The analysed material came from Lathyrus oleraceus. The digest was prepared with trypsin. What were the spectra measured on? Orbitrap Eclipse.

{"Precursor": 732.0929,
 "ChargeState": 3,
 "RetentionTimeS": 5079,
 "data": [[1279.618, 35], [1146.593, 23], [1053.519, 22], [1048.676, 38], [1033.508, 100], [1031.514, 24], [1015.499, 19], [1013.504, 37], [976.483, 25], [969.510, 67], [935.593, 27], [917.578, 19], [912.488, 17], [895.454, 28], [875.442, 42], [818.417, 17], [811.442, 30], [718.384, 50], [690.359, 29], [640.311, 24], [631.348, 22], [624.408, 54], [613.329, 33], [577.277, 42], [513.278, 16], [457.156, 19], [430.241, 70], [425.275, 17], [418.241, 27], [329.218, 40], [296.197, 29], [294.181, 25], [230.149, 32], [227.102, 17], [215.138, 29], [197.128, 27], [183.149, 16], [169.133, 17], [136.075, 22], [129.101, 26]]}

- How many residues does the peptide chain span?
  21 amino acid residues.

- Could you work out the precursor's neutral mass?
  Computed: 2193.257 Da. Method: (m/z − 1.00728) × 3.

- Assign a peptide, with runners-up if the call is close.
  TKVPVVPITLIGTGQIM(+15.99)PTGR (99%)

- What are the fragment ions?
  1033.508 y10, 430.241 y4, 969.510 y10-CH4SO, 624.408 b6, 875.442 y8, 577.277 y5, 329.218 b3, 1048.676 b10, 230.149 b2, 811.442 y8-CH4SO, 690.359 y6, 296.197 internal VPV, 215.138 internal IT, 935.593 b9, 197.128 internal VP, 976.483 y9, 1146.593 y11, 917.578 b9-H2O, 1015.499 y10-H2O, 425.275 internal PITL, 912.488 y9-CH4SO, 169.133 internal VP-CO, 818.417 y7, 513.278 y5-CH4SO

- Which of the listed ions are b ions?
  b2, b3, b6, b9 and b10.

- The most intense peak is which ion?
  m/z 1033.508, ion y10, the last 10 residues (GTGQIMPTGR), charge 1+.

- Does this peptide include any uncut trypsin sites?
  1, after K2.